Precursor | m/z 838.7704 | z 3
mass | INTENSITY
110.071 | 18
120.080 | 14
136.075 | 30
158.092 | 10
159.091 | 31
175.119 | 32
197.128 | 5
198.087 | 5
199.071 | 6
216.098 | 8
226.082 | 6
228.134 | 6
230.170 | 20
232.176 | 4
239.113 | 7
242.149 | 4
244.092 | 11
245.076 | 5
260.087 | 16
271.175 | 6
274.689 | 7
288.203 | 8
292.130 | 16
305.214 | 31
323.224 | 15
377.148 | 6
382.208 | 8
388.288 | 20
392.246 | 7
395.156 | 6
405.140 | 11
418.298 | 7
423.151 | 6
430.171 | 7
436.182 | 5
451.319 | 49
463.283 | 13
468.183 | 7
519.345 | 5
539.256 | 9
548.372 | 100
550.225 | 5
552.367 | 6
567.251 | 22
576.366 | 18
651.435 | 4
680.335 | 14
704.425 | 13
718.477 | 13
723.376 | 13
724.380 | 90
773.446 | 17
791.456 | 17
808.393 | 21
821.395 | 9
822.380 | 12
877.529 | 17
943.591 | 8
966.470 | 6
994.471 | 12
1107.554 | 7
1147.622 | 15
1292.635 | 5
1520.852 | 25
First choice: HTDNVIQWLNAM(+15.99)DEIGLPK(+304.21) (99%)
Modifications: oxidation on M12 and a TMTpro tag on K19
Molecular formula: C105[13C]7H177N27[15N]2O34S
Monoisotopic mass: 2513.2909 Da
Mass error: -0.6 ppm
Intensity explained: 38%
Bonds covered: 11 of 18
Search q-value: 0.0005
Neutral mass: 2513.289 Da
Matched peaks: imm. H = 110.071 | imm. W = 159.091 | b4-NH3^2 = 226.082 | b2 = 239.113 | y2^2 = 274.689 | intact tag = 305.214 | y1 = 451.319 | b4 = 468.183 | a5 = 539.256 | y2 = 548.372 | b5-NH3 = 550.225 | b5 = 567.251 | b6 = 680.335 | y4 = 718.477 | b7 = 808.393 | b8 = 994.471 | b9 = 1107.554 | b11 = 1292.635

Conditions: Organism: Mus musculus. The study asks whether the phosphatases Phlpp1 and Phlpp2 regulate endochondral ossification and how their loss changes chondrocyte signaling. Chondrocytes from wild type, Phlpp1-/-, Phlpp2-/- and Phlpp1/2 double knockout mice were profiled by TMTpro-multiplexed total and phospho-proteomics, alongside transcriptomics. Enzyme: trypsin. The mass spectrometer was Orbitrap Fusion Lumos.